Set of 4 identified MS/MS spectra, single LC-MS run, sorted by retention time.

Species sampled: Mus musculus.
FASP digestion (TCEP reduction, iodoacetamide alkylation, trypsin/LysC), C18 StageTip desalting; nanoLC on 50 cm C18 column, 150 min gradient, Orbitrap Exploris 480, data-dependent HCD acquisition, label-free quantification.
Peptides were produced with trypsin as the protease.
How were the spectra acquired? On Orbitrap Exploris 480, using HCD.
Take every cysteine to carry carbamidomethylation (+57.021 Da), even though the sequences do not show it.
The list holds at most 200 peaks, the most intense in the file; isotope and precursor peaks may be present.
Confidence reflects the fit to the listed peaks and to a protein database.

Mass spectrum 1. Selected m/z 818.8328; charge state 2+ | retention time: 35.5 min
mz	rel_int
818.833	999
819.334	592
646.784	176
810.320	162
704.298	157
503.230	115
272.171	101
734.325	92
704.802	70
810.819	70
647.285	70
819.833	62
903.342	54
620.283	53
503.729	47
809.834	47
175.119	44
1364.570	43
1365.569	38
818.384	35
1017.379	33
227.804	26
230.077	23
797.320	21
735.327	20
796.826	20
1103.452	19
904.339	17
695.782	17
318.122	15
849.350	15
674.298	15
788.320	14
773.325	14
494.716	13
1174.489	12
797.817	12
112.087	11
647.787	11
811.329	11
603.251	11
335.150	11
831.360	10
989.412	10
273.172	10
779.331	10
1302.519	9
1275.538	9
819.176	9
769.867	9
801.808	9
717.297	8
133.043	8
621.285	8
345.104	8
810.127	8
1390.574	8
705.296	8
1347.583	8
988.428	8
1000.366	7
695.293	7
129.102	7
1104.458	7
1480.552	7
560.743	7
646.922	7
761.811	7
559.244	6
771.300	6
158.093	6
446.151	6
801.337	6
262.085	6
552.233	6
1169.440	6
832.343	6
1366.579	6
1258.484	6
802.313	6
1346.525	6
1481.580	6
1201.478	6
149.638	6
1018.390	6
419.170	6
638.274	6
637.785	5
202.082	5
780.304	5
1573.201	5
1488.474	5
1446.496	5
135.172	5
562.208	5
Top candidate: NDDTADRDNPSTCR (near certain, 99%)
Modifications: only the fixed ones | Chemical formula: C60H97N23O29S | Precursor error: -2.0 ppm | Measured neutral mass: 1635.651 Da | Residues the ladder does not order: P10-S11
Peak labels: 112.087 is immonium R-NH3, 133.043 is immonium C(cam), 158.093 is y1-NH3, 175.119 is y1, 202.082 is a2, 230.077 is b2, 262.085 is TC internal, 318.122 is y2-NH3, 335.150 is y2, 345.104 is b3, 419.170 is y3-NH3, 446.151 is b4, 494.716 is y8-NH3 2+, 503.230 is y8 2+, 503.729 is y8 2+ isotope, 552.233 is y9-NH3 2+, 560.743 is y9 2+, 603.251 is y5-NH3, 620.283 is y5, 621.285 is y5 isotope, 637.785 is y11-H2O 2+, 638.274 is y11-NH3 2+, 646.784 is y11 2+, 647.285 is y11 2+ isotope, 647.787 is y11 2+ 2nd isotope, 695.293 is y12-H2O 2+, 695.782 is y12-NH3 2+, 704.298 is y12 2+, 704.802 is y12 2+ isotope, 717.297 is y6-NH3, 734.325 is y6, 735.327 is y6 isotope, 761.811 is y13 2+, 788.320 is b7, 809.834 is precursor-H2O 2+, 810.320 is precursor-NH3 2+, 810.819 is precursor-NH3 2+ isotope, 818.833 is precursor 2+, 819.334 is precursor 2+ isotope, 819.833 is precursor 2+ 2nd isotope, 849.350 is y7, 903.342 is b8, 904.339 is b8 isotope, 988.428 is y8-NH3, 1000.366 is b9-NH3, 1017.379 is b9, 1018.390 is b9 isotope, 1103.452 is y9-NH3, 1104.458 is y9-NH3 isotope, 1174.489 is y10-NH3, 1201.478 is b11, 1275.538 is y11-NH3, 1302.519 is b12, 1390.574 is y12-NH3

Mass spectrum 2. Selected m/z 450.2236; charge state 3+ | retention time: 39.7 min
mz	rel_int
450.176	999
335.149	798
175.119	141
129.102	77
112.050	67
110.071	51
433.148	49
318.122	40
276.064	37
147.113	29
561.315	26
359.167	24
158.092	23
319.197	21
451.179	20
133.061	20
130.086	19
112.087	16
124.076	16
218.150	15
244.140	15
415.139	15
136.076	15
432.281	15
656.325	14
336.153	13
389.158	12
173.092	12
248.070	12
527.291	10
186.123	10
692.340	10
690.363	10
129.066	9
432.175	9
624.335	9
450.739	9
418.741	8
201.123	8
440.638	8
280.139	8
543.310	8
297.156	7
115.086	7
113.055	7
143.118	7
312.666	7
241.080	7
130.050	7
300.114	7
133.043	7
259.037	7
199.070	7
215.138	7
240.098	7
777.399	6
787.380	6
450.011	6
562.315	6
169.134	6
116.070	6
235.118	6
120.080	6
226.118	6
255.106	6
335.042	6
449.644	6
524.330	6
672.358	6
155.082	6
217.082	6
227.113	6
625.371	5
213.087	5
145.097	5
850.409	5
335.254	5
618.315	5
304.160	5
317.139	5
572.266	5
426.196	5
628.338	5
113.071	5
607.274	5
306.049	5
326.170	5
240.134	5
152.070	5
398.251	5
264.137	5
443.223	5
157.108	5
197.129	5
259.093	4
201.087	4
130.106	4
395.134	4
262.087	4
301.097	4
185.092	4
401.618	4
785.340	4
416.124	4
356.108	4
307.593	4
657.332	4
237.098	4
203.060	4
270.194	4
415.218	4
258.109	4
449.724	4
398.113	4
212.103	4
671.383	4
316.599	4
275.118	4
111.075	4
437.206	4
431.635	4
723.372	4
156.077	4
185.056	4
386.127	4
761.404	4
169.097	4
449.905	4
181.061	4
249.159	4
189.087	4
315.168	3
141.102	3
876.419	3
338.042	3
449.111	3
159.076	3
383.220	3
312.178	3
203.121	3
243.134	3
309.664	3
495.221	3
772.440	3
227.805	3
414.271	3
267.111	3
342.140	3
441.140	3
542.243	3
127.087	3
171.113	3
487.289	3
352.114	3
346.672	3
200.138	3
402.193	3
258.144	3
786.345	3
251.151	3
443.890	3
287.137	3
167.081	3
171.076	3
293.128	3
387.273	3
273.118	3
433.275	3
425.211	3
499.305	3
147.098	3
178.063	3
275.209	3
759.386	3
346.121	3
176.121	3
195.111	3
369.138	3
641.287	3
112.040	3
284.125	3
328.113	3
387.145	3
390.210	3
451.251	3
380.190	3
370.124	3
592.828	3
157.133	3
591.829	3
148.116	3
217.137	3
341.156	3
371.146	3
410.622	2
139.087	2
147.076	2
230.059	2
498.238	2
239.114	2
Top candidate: GKEQESEELTAK (very likely, 90%)
Modifications: none | Chemical formula: C55H93N15O24 | Precursor error: -2.1 ppm | Measured neutral mass: 1347.649 Da | Residues the ladder does not order: G1-K2
Peak labels: 129.102 is y1-H2O, 130.086 is y1-NH3, 130.106 is y1-H2O isotope, 147.113 is y1, 148.116 is y1 isotope, 169.097 is b2-NH3, 186.123 is b2, 200.138 is y2-H2O, 201.123 is y2-NH3, 218.150 is y2, 297.156 is b3-H2O, 315.168 is b3, 319.197 is y3, 414.271 is y4-H2O, 425.211 is b4-H2O, 426.196 is b4-NH3, 432.281 is y4, 443.223 is b4, 543.310 is y5-H2O, 572.266 is b5, 641.287 is b6-H2O, 672.358 is y6-H2O, 690.363 is y6, 759.386 is y7-H2O, 777.399 is y7

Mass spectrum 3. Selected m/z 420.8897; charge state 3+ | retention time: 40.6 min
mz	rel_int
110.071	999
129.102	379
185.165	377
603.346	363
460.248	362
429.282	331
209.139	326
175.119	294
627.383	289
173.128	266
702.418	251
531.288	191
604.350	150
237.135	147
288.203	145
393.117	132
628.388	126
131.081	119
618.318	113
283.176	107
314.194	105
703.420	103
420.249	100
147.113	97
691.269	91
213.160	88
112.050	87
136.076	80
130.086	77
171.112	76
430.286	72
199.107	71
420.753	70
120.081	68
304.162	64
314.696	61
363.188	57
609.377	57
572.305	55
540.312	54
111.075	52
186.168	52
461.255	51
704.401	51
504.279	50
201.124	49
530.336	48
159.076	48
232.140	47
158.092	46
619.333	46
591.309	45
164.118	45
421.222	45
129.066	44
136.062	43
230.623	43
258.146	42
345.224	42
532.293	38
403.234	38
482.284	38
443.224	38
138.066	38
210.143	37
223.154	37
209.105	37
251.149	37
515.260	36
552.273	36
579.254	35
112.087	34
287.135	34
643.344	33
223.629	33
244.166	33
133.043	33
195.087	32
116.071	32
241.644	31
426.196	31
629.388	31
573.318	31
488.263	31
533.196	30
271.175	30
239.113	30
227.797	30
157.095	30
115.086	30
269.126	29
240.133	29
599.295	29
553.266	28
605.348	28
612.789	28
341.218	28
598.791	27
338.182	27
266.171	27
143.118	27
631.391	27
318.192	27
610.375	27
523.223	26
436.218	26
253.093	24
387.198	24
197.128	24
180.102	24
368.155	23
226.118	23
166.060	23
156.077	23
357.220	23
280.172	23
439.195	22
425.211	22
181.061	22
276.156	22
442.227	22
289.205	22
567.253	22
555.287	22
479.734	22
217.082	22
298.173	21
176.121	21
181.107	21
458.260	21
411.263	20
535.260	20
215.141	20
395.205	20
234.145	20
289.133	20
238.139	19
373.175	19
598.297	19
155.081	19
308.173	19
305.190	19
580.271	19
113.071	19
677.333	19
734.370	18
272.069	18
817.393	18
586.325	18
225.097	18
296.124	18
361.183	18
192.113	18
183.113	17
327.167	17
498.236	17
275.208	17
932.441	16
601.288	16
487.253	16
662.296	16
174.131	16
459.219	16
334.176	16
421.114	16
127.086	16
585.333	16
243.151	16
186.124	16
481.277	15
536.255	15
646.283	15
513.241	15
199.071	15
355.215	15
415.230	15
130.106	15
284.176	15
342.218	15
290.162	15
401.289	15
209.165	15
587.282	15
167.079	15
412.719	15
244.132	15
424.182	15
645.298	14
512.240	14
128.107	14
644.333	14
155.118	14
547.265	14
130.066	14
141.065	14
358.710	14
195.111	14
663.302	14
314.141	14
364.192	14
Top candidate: SIKENASAGVER (near certain, 99%)
Modifications: none | Chemical formula: C51H89N17O20 | Precursor error: +0.2 ppm | Measured neutral mass: 1259.647 Da | Residues the ladder does not order: S1-I2
Peak labels: 112.087 is immonium R-NH3, 158.092 is y1-NH3, 173.128 is a2, 174.131 is a2 isotope, 175.119 is y1, 176.121 is y1 isotope, 183.113 is b2-H2O, 201.124 is b2, 287.135 is y2-NH3, 304.162 is y2, 403.234 is y3, 443.224 is y4-NH3, 458.260 is b4, 460.248 is y4, 461.255 is y4 isotope, 531.288 is y5, 532.293 is y5 isotope, 535.260 is b11-NH3 2+, 555.287 is b5-NH3, 572.305 is b5, 601.288 is y6-NH3, 618.318 is y6, 643.344 is b6, 932.441 is y9
Likely also present: SLHGLSQSHDHHIGR (4+, m/z 420.96): 232.140 is y2, 338.182 is b3, 345.224 is y3, 395.205 is b4, 482.284 is y4, 734.370 is y6

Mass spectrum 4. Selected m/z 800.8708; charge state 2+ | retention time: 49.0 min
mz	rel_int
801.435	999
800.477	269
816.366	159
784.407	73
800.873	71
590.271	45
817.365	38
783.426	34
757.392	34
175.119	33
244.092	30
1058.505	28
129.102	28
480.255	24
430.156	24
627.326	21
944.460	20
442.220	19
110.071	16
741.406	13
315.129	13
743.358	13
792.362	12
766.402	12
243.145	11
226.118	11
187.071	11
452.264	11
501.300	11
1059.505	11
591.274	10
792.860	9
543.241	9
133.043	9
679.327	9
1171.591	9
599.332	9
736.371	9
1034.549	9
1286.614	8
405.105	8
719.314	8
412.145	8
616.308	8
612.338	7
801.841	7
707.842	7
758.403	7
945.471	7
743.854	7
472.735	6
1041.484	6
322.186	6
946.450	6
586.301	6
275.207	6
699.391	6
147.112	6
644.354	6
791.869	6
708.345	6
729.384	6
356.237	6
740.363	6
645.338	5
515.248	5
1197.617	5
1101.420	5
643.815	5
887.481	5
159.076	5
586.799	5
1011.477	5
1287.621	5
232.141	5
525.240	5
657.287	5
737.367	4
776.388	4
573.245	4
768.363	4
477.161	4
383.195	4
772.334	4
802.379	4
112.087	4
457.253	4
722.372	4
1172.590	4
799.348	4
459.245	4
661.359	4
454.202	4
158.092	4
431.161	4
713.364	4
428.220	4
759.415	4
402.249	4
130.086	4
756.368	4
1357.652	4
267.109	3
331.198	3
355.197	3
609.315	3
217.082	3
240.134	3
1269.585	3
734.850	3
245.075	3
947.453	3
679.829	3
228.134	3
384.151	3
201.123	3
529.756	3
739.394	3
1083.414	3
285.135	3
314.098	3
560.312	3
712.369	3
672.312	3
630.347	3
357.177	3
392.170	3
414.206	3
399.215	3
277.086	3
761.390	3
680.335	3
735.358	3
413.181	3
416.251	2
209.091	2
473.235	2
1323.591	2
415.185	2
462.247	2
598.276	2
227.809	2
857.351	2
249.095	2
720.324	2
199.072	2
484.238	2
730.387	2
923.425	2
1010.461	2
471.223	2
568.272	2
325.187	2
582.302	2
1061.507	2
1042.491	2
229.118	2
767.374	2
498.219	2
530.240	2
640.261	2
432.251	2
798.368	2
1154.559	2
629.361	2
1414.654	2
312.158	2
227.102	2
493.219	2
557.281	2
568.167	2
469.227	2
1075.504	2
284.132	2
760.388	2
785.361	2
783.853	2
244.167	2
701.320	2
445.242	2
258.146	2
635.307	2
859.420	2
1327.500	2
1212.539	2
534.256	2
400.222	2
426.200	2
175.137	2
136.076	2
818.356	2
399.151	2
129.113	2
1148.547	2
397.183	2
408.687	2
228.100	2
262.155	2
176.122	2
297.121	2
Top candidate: DAGADLNKPEPTCGR (near certain, 99%)
Modifications: only the fixed ones | Chemical formula: C64H105N21O25S | Precursor error: -2.5 ppm | Measured neutral mass: 1599.727 Da | Residues the ladder does not order: none
Peak labels: 112.087 is immonium R-NH3, 129.113 is immonium R, 133.043 is immonium C(cam), 158.092 is y1-NH3, 159.076 is a2, 175.119 is y1, 176.122 is y1 isotope, 187.071 is b2, 201.123 is DL-CO internal, 209.091 is PE-H2O internal, 227.102 is PE internal, 228.134 is LN internal, 229.118 is DL internal, 232.141 is y2, 243.145 is NK internal, 244.092 is b3, 297.121 is b4-H2O, 315.129 is b4, 355.197 is KPE internal, 357.177 is GADL internal, 392.170 is y3, 408.687 is y7 2+, 412.145 is b5-H2O, 430.156 is b5, 431.161 is b5 isotope, 472.735 is y8 2+, 473.235 is y8 2+ isotope, 493.219 is y4, 515.248 is a6, 529.756 is y9 2+, 543.241 is b6, 573.245 is y5-NH3, 586.301 is y10 2+, 586.799 is y10 2+ isotope, 590.271 is y5, 591.274 is y5 isotope, 640.261 is b7-NH3, 643.815 is y11 2+, 657.287 is b7, 679.327 is y12 2+, 679.829 is y12 2+ isotope, 680.335 is y12 2+ 2nd isotope, 707.842 is y13 2+, 708.345 is y13 2+ isotope, 719.314 is y6, 720.324 is y6 isotope, 734.850 is y14-NH3 2+, 735.358 is y14-NH3 2+ isotope, 743.358 is y14 2+, 743.854 is y14 2+ isotope, 767.374 is b8-H2O, 791.869 is precursor-H2O 2+, 792.362 is precursor-NH3 2+, 792.860 is precursor-NH3 2+ isotope, 800.873 is precursor 2+, 816.366 is y7, 817.365 is y7 isotope, 944.460 is y8, 945.471 is y8 isotope, 1011.477 is b10, 1041.484 is y9-NH3, 1042.491 is y9-NH3 isotope, 1058.505 is y9, 1059.505 is y9 isotope, 1154.559 is y10-NH3, 1171.591 is y10, 1172.590 is y10 isotope, 1269.585 is y11-NH3, 1286.614 is y11, 1287.621 is y11 isotope, 1357.652 is y12